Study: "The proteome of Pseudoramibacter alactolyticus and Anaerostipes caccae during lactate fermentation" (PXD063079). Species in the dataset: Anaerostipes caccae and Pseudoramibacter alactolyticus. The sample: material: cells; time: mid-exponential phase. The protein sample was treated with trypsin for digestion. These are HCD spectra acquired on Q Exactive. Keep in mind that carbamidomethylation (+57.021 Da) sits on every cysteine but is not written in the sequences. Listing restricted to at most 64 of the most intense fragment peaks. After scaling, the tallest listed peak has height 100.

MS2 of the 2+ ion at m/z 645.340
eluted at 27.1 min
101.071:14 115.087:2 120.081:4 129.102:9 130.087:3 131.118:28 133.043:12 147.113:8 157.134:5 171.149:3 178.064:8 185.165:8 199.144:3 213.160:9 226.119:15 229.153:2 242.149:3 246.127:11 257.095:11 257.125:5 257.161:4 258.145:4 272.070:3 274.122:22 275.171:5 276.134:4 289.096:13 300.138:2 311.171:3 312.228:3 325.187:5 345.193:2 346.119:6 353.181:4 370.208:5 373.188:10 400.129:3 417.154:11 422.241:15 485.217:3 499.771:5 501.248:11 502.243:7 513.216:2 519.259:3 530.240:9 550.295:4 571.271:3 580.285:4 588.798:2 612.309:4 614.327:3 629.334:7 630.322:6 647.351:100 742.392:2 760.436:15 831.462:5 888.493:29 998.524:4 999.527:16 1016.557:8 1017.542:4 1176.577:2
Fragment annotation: 101.071: imm. Q | 120.081: imm. F | 129.102: y1-H2O | 130.087: y1-NH3 | 133.043: imm. C(cam) | 147.113: y1 | 226.119: int(PQ) | 242.149: int(GAI) | 246.127: a2 | 257.125: int(QGA) | 257.161: y2-H2O | 258.145: y2-NH3 | 274.122: b2 | 275.171: y2 | 276.134: int(QF) | 289.096: int(CQ) | 346.119: int(CQG) | 370.208: int(QGAI) | 373.188: int(PQF) | 417.154: int(CQGA) | 422.241: y3 | 501.248: int(PQFQ) | 502.243: a5 | 513.216: b5-NH3 | 530.240: b5 | 550.295: y4 | 580.285: y10-NH3(2+) | 588.798: y10(2+) | 630.322: y5-NH3 | 647.351: y5 | 760.436: y6 | 831.462: y7 | 888.493: y8 | 999.527: y9-NH3 | 1016.557: y9 | 1176.577: y10
Peptide matches:
* ICQGAIPQFQK (prob. 99%)
PTMs: only the fixed ones
Calculated mass: 1288.6598 Da
Explained intensity: 74%
Backbone bonds with an ion: 10 of 10
Protein match: Maltose-6'-phosphate glucosidase MalH (malH, B0MHY0)
Species: Anaerostipes caccae
Precursor neutral mass: 1288.665 Da